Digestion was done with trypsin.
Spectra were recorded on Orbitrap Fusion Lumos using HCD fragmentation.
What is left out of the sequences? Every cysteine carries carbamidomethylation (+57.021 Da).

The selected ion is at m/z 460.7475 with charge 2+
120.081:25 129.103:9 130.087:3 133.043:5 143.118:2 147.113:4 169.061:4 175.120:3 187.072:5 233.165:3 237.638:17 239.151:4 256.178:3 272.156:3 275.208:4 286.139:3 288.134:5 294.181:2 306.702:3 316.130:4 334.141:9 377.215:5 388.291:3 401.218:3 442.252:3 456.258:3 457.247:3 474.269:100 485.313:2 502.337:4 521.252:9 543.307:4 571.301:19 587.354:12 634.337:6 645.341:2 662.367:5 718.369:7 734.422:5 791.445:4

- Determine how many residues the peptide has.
  8 residues in total.

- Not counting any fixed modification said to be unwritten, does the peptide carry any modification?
  No modifications to list.

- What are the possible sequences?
  - EGFLPTTR (high, 99%)

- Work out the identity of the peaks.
  474.269,y4
120.081,Imm-F
237.638,y4 2+
587.354,y5
334.141,b3
187.072,b2
734.422,y6
377.215,y3
791.445,y7
316.130,b3-H2O
169.061,b2-H2O
456.258,y4-H2O
175.120,y1
457.247,y4-NH3
294.181,y5 2+
Looks chimeric with: VRWEFCNLKK, charge 3, m/z 460.58; its peaks: y1 147.113, b2 256.178, y2 275.208, y3 388.291, y4 502.337, b4 571.301, y5 662.367, b5 718.369